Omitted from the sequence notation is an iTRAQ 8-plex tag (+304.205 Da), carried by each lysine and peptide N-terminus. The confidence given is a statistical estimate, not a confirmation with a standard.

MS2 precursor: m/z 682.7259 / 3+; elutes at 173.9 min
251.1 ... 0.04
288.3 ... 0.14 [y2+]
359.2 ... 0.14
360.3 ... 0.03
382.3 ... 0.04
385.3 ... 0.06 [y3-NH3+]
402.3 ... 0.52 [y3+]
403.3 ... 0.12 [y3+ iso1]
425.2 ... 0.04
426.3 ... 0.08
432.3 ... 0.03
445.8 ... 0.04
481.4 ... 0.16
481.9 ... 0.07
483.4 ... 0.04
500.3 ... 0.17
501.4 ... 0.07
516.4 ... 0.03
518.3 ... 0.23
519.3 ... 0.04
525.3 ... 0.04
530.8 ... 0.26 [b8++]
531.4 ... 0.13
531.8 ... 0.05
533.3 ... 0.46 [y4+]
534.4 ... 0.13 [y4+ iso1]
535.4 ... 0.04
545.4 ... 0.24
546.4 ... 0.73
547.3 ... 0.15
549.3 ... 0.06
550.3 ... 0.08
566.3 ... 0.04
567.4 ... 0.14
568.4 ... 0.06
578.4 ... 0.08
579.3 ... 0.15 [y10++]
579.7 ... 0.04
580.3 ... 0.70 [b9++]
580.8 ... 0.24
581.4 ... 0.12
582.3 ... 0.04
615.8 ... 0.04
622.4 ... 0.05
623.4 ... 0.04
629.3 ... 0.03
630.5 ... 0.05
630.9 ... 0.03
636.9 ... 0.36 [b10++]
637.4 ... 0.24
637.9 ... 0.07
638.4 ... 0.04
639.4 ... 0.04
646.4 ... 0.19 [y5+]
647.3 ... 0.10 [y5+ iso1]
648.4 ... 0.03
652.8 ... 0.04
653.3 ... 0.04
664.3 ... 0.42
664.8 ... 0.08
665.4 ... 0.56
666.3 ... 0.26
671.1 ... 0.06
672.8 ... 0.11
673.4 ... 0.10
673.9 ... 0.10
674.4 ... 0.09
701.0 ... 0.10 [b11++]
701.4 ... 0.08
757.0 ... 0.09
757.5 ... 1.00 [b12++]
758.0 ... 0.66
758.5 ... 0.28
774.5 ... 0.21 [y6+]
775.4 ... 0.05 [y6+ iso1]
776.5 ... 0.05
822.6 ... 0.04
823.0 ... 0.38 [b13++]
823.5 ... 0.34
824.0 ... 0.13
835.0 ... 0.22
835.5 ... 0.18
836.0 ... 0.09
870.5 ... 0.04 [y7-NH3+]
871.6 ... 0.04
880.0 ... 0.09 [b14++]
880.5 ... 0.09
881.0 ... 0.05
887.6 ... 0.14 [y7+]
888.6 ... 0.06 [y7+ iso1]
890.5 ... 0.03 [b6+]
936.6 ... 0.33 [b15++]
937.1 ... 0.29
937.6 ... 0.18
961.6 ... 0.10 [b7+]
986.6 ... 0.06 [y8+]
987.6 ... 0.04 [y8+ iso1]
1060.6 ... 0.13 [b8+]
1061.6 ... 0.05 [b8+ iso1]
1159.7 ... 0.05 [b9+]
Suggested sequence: LNSEAAAVVLQLMNIR
Est. probability: 0.99
Theoretical neutral mass: 2045.1610 Da
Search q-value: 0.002
Source protein: Insulin receptor substrate 1 (Irs1, P35569)
Protein's organism: Mus musculus
Observed mass: 2045.156 Da

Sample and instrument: The sample was taken from Mus musculus. The study asks which proteins bind neuronal PI3K in response to astrocyte-secreted signals. Conditions of this sample: strain: Ht22; material: cells; extract: PI3K p85 immunoprecipitate; mixed channels: astrocyte conditioned media x3, cell-free media x3, blocking-peptide negative control. The sample was digested using trypsin. Acquired on Orbitrap Fusion with CID. Fragment masses are of low resolution, good to about 0.5 m/z.